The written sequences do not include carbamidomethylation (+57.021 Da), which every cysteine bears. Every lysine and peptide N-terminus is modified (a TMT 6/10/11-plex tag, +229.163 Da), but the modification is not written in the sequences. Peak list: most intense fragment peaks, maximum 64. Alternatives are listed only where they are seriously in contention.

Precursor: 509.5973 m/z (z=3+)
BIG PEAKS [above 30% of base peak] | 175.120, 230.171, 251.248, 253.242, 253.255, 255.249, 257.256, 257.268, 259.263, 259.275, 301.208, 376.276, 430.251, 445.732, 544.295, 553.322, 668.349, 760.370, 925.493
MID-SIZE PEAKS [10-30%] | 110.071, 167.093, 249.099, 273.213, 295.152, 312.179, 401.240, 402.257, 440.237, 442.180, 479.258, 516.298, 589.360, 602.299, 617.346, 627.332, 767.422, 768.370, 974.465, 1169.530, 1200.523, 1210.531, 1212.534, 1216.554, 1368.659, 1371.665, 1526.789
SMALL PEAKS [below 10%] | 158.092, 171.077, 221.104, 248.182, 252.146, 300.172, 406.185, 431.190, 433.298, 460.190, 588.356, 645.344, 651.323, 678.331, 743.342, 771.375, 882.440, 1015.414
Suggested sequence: AENTDVDIQHR
Estimated probability: 99%
Mods: only the fixed ones
Explained intensity: 37%
Cleavages seen: 10 of 10
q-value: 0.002
Measured neutral mass: 1525.770 Da
Peak annotations: y1 (175.120); y2 (312.179); y3 (440.237); y4 (553.322); y5 (668.349); y6 (767.422); y7 (882.440); b1 (301.208); b2 (430.251); b3 (544.295); b4 (645.344); b5 (760.370); b7 (974.465); y1-NH3 (158.092); y2-NH3 (295.152); y5-NH3 (651.323); b4-H2O (627.332); b5-NH3 (743.342); a1 (273.213); a2 (402.257); a3 (516.298); a4 (617.346); p (1526.789); imm H (110.071); whole tag (230.171)

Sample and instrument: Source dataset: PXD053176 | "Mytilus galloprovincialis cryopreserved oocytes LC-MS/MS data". This sample is of Mytilus galloprovincialis origin. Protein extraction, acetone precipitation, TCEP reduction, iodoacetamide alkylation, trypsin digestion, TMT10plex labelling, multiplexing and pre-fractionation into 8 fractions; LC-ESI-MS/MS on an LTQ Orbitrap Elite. Sample conditions: material: oocytes; multiplexed conditions: seawater control, DMSO 1.5 M, ethylene glycol 1.5 M, each cryoprotectant with flash freezing or monitored slow freezing; fraction: 1. Proteins were subjected to digestion with trypsin. The data come from LTQ Orbitrap Elite.